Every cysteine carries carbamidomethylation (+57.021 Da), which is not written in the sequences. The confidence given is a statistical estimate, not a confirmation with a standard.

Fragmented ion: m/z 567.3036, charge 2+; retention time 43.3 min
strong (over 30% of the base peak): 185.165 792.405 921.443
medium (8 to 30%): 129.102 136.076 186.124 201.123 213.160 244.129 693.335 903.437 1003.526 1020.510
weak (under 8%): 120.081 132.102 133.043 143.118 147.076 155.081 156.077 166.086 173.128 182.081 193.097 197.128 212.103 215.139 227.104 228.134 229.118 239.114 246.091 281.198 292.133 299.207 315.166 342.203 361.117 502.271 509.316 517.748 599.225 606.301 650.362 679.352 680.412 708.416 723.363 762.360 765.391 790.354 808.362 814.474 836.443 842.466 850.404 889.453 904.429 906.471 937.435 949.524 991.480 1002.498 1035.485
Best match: IVEVSRSACL
Reliability: 0.99
Other contenders: none
PTMs: only the fixed ones
Formula: C47H84N14O16S
Bonds covered: 7 of 9
Source protein: Disco-interacting protein 2 homolog C (DIP2C, Q9Y2E4)
Cleavage: one end was not made by the enzyme
Residues the ladder does not order: R6-A8
Matched peaks: 132.10: y1, 133.04: immonium C(cam), 185.17: a2, 201.12: int VE-CO, 213.16: b2, 229.12: int VE, 292.13: y2, 342.20: b3, 606.30: y5, 693.34: y6, 792.41: y7, 814.47: a8, 842.47: b8, 903.44: y8-H2O, 904.43: y8-NH3, 921.44: y8, 1002.50: b9, 1020.51: y9

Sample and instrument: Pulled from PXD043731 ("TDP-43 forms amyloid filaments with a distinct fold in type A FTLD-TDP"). The biological source of the sample is Homo sapiens. The enzyme used for digestion was chymotrypsin. Instrument used: Orbitrap Eclipse. Fragmentation used: HCD.